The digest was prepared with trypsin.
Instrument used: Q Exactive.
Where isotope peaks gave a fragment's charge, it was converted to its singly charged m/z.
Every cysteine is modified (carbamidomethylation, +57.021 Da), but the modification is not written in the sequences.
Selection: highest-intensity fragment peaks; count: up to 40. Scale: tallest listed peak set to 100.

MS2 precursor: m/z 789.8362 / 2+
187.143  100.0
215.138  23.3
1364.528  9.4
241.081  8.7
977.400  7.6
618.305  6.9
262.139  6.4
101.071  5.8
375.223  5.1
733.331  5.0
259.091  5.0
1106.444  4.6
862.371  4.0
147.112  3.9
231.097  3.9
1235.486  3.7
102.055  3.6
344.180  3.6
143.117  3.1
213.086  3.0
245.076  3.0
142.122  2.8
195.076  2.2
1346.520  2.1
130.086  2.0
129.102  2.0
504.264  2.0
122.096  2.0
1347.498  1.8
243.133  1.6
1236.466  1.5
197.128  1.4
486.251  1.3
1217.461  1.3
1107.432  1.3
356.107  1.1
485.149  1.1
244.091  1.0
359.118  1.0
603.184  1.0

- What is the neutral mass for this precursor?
  It comes to 1577.658 Da, via (m/z − 1.00728) × 2.

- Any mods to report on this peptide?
  None.

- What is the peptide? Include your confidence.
  TIEEEDEDNELDK
Estimated confidence: very high, 99%

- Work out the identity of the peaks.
  m/z 187.14: a2+
m/z 215.14: b2+
m/z 1364.53: y11+
m/z 241.08: int. EE-H2O
m/z 977.40: y8+
m/z 618.31: y5+
m/z 262.14: y2+
m/z 375.22: y3+
m/z 733.33: y6+
m/z 259.09: int. EE
m/z 1106.44: y9+
m/z 862.37: y7+
m/z 147.11: y1+
m/z 231.10: int. EE-CO
m/z 1235.49: y10+
m/z 102.06: E immonium
m/z 344.18: b3+
m/z 245.08: int. ED
m/z 1346.52: y11-H2O+
m/z 130.09: y1-NH3+
m/z 129.10: y1-H2O+
m/z 504.26: y4+
m/z 1347.50: y11-NH3+
m/z 243.13: int. IE
m/z 197.13: b2-H2O+
m/z 486.25: y4-H2O+
m/z 244.09: int. NE
m/z 359.12: int. EDN

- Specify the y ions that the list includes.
  y1, y2, y3, y4, y5, y6, y7, y8, y9, y10 and y11.